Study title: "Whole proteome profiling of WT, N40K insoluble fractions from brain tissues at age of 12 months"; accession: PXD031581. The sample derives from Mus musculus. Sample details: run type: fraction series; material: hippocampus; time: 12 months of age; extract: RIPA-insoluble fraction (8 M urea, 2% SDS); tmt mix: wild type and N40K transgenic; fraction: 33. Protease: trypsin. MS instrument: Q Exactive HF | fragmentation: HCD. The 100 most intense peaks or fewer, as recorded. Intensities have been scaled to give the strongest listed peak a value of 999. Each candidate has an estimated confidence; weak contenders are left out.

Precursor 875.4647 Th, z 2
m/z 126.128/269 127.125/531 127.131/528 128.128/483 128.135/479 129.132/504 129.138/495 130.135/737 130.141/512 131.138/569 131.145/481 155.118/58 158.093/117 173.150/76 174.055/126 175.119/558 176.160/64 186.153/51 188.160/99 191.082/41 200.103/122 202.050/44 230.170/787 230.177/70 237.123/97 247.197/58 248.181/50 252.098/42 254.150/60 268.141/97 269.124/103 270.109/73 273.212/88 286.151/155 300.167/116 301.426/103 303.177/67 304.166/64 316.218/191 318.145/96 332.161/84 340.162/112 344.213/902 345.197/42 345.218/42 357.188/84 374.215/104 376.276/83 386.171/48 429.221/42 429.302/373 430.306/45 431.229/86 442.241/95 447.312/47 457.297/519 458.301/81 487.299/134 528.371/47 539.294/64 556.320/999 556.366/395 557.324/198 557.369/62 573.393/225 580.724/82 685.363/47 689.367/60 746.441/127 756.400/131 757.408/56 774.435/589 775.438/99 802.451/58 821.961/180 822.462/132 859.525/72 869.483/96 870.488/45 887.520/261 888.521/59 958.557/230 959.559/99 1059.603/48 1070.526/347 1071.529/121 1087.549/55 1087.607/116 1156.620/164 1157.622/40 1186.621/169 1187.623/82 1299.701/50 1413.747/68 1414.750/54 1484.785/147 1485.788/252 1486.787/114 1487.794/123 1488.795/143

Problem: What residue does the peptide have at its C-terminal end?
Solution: R, arginine.

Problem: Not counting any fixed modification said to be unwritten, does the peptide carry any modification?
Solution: Yes, the peptide is modified: a TMT 6/10/11-plex tag on the N-terminus, dioxidation on W4 and carbamidomethylation on C8.

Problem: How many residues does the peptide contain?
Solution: 12 residues.

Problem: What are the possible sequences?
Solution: (+229.16)-NIVW(+31.99)IAEC(+57.02)ISQR (confidence 90%)

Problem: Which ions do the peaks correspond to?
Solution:
  126.128 reporter
  127.125 reporter
  127.131 reporter
  128.128 reporter
  128.135 reporter
  129.132 reporter
  129.138 reporter
  130.135 reporter
  130.141 reporter
  131.138 reporter
  131.145 reporter
  158.093 y1-NH3
  175.119 y1
  230.170 cleaved tag
  286.151 y2-NH3
  303.177 y2
  316.218 a1
  344.213 b1
  345.218 b1 isotope
  429.302 a2
  430.306 a2 isotope
  431.229 int(IVW(+31.99))
  457.297 b2
  458.301 b2 isotope
  528.371 a3
  556.366 b3
  557.369 b3 isotope
  746.441 a4
  774.435 b4
  775.438 b4 isotope
  859.525 a5
  887.520 b5
  888.521 b5 isotope
  958.557 b6
  959.559 b6 isotope
  1059.603 a7
  1087.607 b7

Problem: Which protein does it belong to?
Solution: V-type proton ATPase subunit d 2 (Atp6v0d2, Q80SY3), residues 327 to 338.

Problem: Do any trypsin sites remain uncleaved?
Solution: The peptide contains none.

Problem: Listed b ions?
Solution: b1, b2, b3, b4, b5, b6 and b7.